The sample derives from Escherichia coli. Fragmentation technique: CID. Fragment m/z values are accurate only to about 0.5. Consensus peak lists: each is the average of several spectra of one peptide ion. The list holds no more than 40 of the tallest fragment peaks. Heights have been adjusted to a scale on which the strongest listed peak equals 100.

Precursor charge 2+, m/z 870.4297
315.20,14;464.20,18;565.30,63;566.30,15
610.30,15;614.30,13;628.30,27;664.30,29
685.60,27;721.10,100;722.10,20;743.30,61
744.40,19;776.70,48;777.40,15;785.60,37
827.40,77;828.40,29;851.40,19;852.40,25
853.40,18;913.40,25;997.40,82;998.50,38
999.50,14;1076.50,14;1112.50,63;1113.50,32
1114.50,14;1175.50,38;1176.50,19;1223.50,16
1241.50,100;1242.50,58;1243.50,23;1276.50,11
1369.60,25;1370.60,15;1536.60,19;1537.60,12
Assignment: AVEAKEDGIYVTMEGK
P(correct): 99%
Modified residues: none; Calculated monoisotopic mass: 1738.8448 Da; Explained intensity: 84%; Backbone bonds with an ion: 11 of 15; Source protein: Dihydrolipoyl dehydrogenase (lpdA, P0A9P0); Position in protein: 240-255; Taxon: Escherichia coli; Residues whose order the peaks leave open: A1-V2, G8-I9, M13-E14, G15-K16
What each peak is:
ion	m/z
y(3)-H2O+	315.20
y(4)+	464.20
y(5)+	565.30
y(5)+ M+1	566.30
b(6)-H2O+	610.30
b(6)+	628.30
y(6)+	664.30
y(12)++	685.60
y(13)++	721.10
b(7)+	743.30
b(7)+ M+1	744.40
y(14)++	785.60
y(7)+	827.40
y(7)+ M+1	828.40
b(9)+	913.40
y(9)+	997.40
y(9)+ M+1	998.50
b(10)+	1076.50
y(10)+	1112.50
y(10)+ M+1	1113.50
b(11)+	1175.50
b(11)+ M+1	1176.50
y(11)-H2O+	1223.50
y(11)+	1241.50
y(11)+ M+1	1242.50
b(12)+	1276.50
y(12)+	1369.60
y(12)+ M+1	1370.60
b(14)+	1536.60
b(14)+ M+1	1537.60